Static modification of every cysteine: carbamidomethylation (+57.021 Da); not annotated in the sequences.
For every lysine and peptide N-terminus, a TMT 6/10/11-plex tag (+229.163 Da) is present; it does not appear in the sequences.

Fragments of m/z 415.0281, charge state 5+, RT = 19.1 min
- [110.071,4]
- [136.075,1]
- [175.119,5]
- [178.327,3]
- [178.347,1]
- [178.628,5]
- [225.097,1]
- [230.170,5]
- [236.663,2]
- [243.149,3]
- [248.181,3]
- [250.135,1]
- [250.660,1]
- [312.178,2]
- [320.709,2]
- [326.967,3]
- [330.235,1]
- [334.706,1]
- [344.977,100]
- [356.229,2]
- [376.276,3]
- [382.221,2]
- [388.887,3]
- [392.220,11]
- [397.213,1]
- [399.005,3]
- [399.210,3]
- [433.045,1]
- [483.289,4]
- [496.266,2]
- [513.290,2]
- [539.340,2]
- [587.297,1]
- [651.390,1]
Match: RNPADPQRIPSNPSHR
Certainty: confident
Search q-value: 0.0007
Source protein: EGF-containing fibulin-like extracellular matrix protein 1 (EFEMP1, Q12805)
Species: Homo sapiens
Observed mass: 2070.104 Da
Order not fixed by the main ion series: R1-N2, P3-A4, P6-R8, I9-N12
Matched peaks:
110.071 Imm-H
175.119 y1
230.170 whole tag
250.660 b2^2
312.178 y2
334.706 b4^2
382.221 int(PQR)
388.887 b8^3
392.220 b5^2
399.210 y3
483.289 b2-NH3
496.266 y4

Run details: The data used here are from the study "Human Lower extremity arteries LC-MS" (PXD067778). The biological source of the sample is Homo sapiens. Conditions of this sample: material: lower extremity artery. Digestion: trypsin. Instrument: TripleTOF 5600, HCD.